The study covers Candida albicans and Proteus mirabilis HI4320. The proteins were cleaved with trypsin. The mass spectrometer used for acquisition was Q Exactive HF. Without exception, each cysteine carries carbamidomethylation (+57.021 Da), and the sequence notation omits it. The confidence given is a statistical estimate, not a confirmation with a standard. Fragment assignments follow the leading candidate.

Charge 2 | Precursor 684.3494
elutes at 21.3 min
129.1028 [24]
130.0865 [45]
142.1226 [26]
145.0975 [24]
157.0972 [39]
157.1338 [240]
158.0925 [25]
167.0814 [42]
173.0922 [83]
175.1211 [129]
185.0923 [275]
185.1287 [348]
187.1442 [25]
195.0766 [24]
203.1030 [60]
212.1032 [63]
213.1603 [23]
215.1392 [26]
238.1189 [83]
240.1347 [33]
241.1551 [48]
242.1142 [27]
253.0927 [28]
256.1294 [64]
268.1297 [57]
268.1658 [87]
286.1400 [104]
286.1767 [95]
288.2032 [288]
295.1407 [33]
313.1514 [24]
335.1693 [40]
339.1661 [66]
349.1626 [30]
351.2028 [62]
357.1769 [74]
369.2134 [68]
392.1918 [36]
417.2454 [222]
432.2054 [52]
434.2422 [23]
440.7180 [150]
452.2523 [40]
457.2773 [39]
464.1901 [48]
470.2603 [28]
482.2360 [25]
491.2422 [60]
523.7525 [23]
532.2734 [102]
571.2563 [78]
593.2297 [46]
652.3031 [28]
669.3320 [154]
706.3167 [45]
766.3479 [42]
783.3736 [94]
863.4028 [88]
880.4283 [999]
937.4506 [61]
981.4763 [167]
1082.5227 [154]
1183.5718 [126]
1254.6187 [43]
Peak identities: 145.0975 -> internal AT-28 | 157.1338 -> a2 | 158.0925 -> y1-17 | 173.0922 -> internal AT | 175.1211 -> y1 | 185.0923 -> internal TT-18 | 185.1287 -> b2 | 203.1030 -> internal TT | 212.1032 -> internal PN | 253.0927 -> internal HD | 268.1658 -> b3-18 | 286.1767 -> b3 | 288.2032 -> y2 | 295.1407 -> internal TPN-18 | 313.1514 -> internal TPN | 349.1626 -> internal PNH | 369.2134 -> b4-18 | 392.1918 -> y6(2+) | 417.2454 -> y3 | 432.2054 -> y7-17(2+) | 440.7180 -> y7(2+) | 464.1901 -> internal PNHD | 470.2603 -> b5-18 | 482.2360 -> y8-18(2+) | 491.2422 -> y8(2+) | 532.2734 -> y4 | 593.2297 -> internal PNHDE | 652.3031 -> y5-17 | 669.3320 -> y5 | 706.3167 -> internal PNHDEL | 766.3479 -> y6-17 | 783.3736 -> y6 | 863.4028 -> y7-17 | 880.4283 -> y7 | 981.4763 -> y8 | 1082.5227 -> y9 | 1183.5718 -> y10 | 1254.6187 -> y11
Potential peptides:
* IATTTPNHDELR [0.99]
Elemental formula: C57H94N18O21
Mass error: +0.1 ppm
Cleavages seen: 11 of 11
Protein match: Hydrolase (PMI0600, B4ESU0)
Residues: 158-169
Taxon: Proteus mirabilis
Precursor neutral mass: 1366.684 Da